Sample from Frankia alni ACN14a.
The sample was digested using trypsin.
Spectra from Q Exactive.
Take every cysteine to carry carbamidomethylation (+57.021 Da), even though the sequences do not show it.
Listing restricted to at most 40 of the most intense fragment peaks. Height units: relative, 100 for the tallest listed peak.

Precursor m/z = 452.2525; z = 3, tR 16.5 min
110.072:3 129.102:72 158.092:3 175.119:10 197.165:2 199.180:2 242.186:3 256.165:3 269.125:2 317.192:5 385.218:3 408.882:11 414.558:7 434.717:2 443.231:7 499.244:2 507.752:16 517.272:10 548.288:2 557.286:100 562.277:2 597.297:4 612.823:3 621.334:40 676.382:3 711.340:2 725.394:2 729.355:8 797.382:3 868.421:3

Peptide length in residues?
12 residues.

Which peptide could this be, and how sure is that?
IKVERPDAEAAR
Posterior probability: 0.99

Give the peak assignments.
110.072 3 ?
129.102 72 ?
158.092 3 y1-NH3
175.119 10 y1
197.165 2 ?
199.180 2 ?
242.186 3 b2
256.165 3 ?
269.125 2 ?
317.192 5 y3
385.218 3 VER internal
408.882 11 ?
414.558 7 y11³⁺
434.717 2 y8-NH3²⁺
443.231 7 y8²⁺
499.244 2 y9-NH3²⁺
507.752 16 y9²⁺
517.272 10 y5
548.288 2 ?
557.286 100 y10²⁺
562.277 2 ?
597.297 4 ?
612.823 3 y11-NH3²⁺
621.334 40 y11²⁺
676.382 3 ?
711.340 2 y7-H2O
725.394 2 ?
729.355 8 y7
797.382 3 ?
868.421 3 y8-NH3